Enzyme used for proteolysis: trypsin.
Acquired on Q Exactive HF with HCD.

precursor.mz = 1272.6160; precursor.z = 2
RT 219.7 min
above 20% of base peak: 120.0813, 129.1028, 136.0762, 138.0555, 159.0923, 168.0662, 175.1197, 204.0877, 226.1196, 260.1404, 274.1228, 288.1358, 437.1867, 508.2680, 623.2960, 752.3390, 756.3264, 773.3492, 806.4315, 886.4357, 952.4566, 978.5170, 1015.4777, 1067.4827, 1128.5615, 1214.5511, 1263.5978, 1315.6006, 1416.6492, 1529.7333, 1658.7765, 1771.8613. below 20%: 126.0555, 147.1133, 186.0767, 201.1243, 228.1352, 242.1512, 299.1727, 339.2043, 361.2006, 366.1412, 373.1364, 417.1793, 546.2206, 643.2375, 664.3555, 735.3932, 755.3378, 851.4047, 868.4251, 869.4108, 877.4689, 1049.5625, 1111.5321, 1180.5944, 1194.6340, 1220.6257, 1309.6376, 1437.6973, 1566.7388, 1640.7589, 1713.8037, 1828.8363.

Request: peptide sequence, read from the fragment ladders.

Neutral mass 2543.217 Da (precursor m/z 1272.6160, 2+).

y series, read from the C-terminus, starting from water plus a proton (19.018):
y1 175.1197: +156.1019 = R
y2 361.2006: +186.0809 = W
y3 508.2680: +147.0674 = F
y4 623.2960: +115.0280 = D
y5 752.3390: +129.0430 = E
y6 851.4047: +99.0657 = V
y7 952.4566: +101.0519 = T
y8 1067.4827: +115.0261 = D
y9 1214.5511: +147.0684 = F
y10 1315.6006: +101.0495 = T
y11 1416.6492: +101.0486 = T
y12 1529.7333: +113.0841 = L/I
y13 1658.7765: +129.0432 = E
y14 1771.8613: +113.0848 = L/I
Difference between MH+ and the last y ion: 772.36 = a gap (residues unknown)

For the b series, read from the N-terminus and start from a proton (1.007):
b2 288.1358: +287.1285 = a gap that may be M + R, or T + W (this step gives no order)
b3 417.1793: +129.0435 = E
b4 546.2206: +129.0413 = E
b6 773.3492: +227.1286 = a gap that may be A + R, or L/I + N, or Q + V (this step gives no order)
b7 886.4357: +113.0865 = L/I
b8 1015.4777: +129.0420 = E
b9 1128.5615: +113.0838 = L/I

What the steps support is [287.1285 Da]EE[227.1286 Da]LELTTFDTVEDFWR; they leave the rest open. Mass does not tell L from I, so L stands for either.

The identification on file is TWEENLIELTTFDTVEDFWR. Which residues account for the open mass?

287.1285: TW, 287.127 by calculation
227.1286: NL, 227.127 by calculation
Whole peptide: calculated 2543.186 Da, measured 2543.217.

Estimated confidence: high, 99%
Peak annotations: 120.0813 (Imm-F), 159.0923 (Imm-W), 175.1197 (y1), 201.1243 (internal TV), 228.1352 (internal NL), 260.1404 (a2), 288.1358 (b2), 361.2006 (y2), 373.1364 (internal EEN), 417.1793 (b3), 508.2680 (y3), 546.2206 (b4), 623.2960 (y4), 643.2375 (b5-NH3), 752.3390 (y5), 755.3378 (b6-H2O), 756.3264 (b6-NH3), 773.3492 (b6), 851.4047 (y6), 868.4251 (b7-H2O), 869.4108 (b7-NH3), 886.4357 (b7), 952.4566 (y7), 1015.4777 (b8), 1067.4827 (y8), 1111.5321 (b9-NH3), 1128.5615 (b9), 1214.5511 (y9), 1263.5978 (p-H2O^2+), 1315.6006 (y10), 1416.6492 (y11), 1529.7333 (y12), 1640.7589 (y13-H2O), 1658.7765 (y13), 1771.8613 (y14)